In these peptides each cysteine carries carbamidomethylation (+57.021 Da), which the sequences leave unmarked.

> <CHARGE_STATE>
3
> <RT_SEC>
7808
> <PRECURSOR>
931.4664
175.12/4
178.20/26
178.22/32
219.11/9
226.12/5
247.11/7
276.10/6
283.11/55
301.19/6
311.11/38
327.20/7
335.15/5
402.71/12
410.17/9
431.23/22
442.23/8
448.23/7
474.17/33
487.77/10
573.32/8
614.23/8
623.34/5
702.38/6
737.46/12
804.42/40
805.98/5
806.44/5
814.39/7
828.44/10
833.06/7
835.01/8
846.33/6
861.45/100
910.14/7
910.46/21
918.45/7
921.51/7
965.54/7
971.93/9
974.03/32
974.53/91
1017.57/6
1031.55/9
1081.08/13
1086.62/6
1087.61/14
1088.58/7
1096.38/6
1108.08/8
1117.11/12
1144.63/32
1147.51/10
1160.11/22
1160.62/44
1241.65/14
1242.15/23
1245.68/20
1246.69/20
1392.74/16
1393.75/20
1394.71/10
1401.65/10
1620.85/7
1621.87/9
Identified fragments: y1 at 175.12 | b2-CH4SO at 247.11 | a2 at 283.11 | b2 at 311.11 | int PTK at 327.20 | y2 at 335.15 | y6^2 at 402.71 | b3-CH4SO at 410.17 | y7^2 at 431.23 | int DPTK at 442.23 | y3 at 448.23 | b3 at 474.17 | y8^2 at 487.77 | b5-H2O at 614.23 | y11^2 at 623.34 | int PTKDIF at 702.38 | y6 at 804.42 | b7 at 846.33 | y7 at 861.45 | precursor-CH4SO^3 at 910.14 | precursor-CH4SO^3 iso1 at 910.46 | y17^2 at 974.03 | y8 at 974.53 | y18^2 at 1031.55 | y19^2 at 1081.08 | y9 at 1087.61 | y20-NH3^2 at 1108.08 | y10 at 1144.63 | y21^2 at 1160.11 | y21^2 iso1 at 1160.62 | y22^2 at 1241.65 | y22^2 iso1 at 1242.15 | y11 at 1245.68 | y11 iso1 at 1246.69 | y12 at 1392.74 | y12 iso1 at 1393.75 | y14 at 1620.85
Best match: M[Oxidation]YYSAVDPTKDIFTGLIGPMKICR (very strong)
Modifications: oxidation on M1 | Bonds covered: 16 of 23 | Neutral mass: 2791.377 Da | Order not shown by the fragments: M1-Y2, S4-A5, P8-K10, D11-I12, P19-K21

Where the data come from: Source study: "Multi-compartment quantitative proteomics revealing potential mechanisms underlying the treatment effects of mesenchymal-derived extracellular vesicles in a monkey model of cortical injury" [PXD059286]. Organism of origin: Macaca mulatta. Recorded for this sample: material: depleted plasma; health: cortical injury of primary motor cortex; time: 14 days after injury (before second infusion). Digested with trypsin. Peptides were fragmented with HCD and the spectra were recorded on Orbitrap Fusion Lumos.